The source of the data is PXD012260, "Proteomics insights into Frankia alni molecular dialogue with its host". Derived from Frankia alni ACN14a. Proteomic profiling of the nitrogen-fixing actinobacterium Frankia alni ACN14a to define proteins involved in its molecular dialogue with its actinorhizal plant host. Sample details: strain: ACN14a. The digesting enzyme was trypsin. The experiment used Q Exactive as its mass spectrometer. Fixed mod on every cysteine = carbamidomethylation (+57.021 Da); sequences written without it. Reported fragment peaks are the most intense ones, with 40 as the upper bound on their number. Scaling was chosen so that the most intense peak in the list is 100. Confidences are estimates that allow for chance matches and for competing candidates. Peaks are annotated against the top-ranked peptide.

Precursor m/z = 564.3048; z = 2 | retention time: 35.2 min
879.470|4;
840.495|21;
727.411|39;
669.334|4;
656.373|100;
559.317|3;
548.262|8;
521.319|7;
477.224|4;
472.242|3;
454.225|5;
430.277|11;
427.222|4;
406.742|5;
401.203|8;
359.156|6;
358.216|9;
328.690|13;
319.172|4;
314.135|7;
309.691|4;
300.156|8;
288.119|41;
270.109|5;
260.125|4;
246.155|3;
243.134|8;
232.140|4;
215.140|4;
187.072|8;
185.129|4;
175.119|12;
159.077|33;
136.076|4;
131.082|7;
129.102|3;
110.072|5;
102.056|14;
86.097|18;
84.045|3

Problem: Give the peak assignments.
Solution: 175.119: y1, 246.155: y2, 430.277: y4, 559.317: y5, 656.373: y6, 328.690: y6++, 727.411: y7, 840.495: y8, 159.077: b2, 288.119: b3, 401.203: b4, 472.242: b5, 270.109: b3-H2O, 131.082: a2, 260.125: a3, 185.129: internal LA, 187.072: internal GE, 215.140: internal EL-CO, 243.134: internal EL, 300.156: internal GEL, 84.045: immonium E-H2O, 86.097: immonium L/I, 102.056: immonium E

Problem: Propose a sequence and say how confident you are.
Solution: TGELAPEALAR
Match probability: 99%

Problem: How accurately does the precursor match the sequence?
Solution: That is an error of -2.8 ppm, since the calculated m/z is 564.3064.

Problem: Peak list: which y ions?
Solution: y1, y2, y4, y5, y6, y7 and y8.